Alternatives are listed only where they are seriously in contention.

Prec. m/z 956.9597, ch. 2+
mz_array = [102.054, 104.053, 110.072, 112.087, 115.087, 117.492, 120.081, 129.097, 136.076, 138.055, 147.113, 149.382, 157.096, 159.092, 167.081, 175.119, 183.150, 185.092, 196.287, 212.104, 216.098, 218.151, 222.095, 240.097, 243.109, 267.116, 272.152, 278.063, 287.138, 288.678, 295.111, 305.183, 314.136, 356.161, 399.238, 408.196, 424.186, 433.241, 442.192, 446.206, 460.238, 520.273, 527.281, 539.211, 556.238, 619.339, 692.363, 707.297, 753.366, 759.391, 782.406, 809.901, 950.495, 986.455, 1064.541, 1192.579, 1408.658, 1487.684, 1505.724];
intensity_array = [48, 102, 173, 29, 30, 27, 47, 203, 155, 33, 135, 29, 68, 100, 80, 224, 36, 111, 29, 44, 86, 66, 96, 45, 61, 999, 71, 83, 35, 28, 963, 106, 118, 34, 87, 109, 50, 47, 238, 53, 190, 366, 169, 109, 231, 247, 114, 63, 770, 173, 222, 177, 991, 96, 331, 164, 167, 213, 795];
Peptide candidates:
#1 MYLPSEQNPAYVSQSAK [very strong]
Explained intensity: 73%
Backbone bonds with an ion: 11 of 16
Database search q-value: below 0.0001
Source protein: Exosome complex component 10 (EXOSC10, A0A8V0ZSG2)
Neutral mass: 1911.905 Da
Order taken from the database: M1-Y2, P4-Q7, P9-A10
Fragment ions: 102.054 is imm. E | 104.053 is imm. M | 136.076 is imm. Y | 147.113 is y1 | 157.096 is PS-28 internal | 167.081 is PS-18 internal | 185.092 is PS internal | 212.104 is NP internal | 216.098 is SQ internal | 218.151 is y2 | 243.109 is QN internal | 267.116 is a2 | 287.138 is QSA internal | 295.111 is b2 | 305.183 is y3 | 314.136 is PSE internal | 408.196 is b3 | 433.241 is y4 | 442.192 is PSEQ internal | 446.206 is NPAY internal | 520.273 is y5 | 556.238 is PSEQN internal | 619.339 is y6 | 753.366 is y14(2+) | 782.406 is y7 | 809.901 is y15(2+) | 950.495 is y9 | 1064.541 is y10 | 1505.724 is y14

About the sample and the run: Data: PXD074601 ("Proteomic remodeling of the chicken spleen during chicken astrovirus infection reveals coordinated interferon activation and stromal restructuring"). The sample derives from Gallus gallus. The sample: strain: specific-pathogen-free White Leghorn; material: spleen; time: 4 days post-infection. The digest was prepared with trypsin. The measurements were made on Q Exactive.